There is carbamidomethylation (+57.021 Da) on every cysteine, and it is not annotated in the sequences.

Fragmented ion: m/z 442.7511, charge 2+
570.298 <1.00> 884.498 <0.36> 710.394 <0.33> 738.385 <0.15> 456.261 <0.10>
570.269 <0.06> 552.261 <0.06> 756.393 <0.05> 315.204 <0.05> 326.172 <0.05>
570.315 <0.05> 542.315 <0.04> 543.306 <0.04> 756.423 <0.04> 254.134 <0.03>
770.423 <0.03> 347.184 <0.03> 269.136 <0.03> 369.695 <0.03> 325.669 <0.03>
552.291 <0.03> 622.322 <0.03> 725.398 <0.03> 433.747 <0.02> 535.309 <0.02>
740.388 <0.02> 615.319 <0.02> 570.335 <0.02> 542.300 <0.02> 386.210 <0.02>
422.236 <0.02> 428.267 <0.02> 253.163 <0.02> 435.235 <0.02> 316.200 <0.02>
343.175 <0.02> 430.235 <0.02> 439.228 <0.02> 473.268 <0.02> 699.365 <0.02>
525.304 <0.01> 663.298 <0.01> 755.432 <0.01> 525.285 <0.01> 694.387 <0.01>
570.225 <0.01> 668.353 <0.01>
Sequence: IRGENPAK
Reliability: near certain, 98%
PTMs: none
Molecular formula: C37H65N13O12
Precursor error: +0.1 ppm
Intensity explained: 72%
Bonds covered: 5 of 7
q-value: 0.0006
Source protein: aminomethyltransferase (gcvT, A0A0H3CD57)
Residues: 67-74
Protein's organism: Caulobacter vibrioides
Marked peaks: {"253.163": "b2-NH3", "315.204": "y3", "325.669": "b6-NH3++", "343.175": "int. RGE", "369.695": "b7++", "386.210": "y7++", "433.747": "precursor-H2O++", "439.228": "b4-NH3", "456.261": "b4", "552.291": "b5-H2O", "570.298": "b5", "615.319": "y6", "710.394": "a7", "738.385": "b7", "884.498": "precursor"}

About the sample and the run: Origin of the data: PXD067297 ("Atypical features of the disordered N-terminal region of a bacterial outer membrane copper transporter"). The sample derives from Caulobacter vibrioides NA1000. Digested with trypsin. For these measurements the instrument was timsTOF Pro.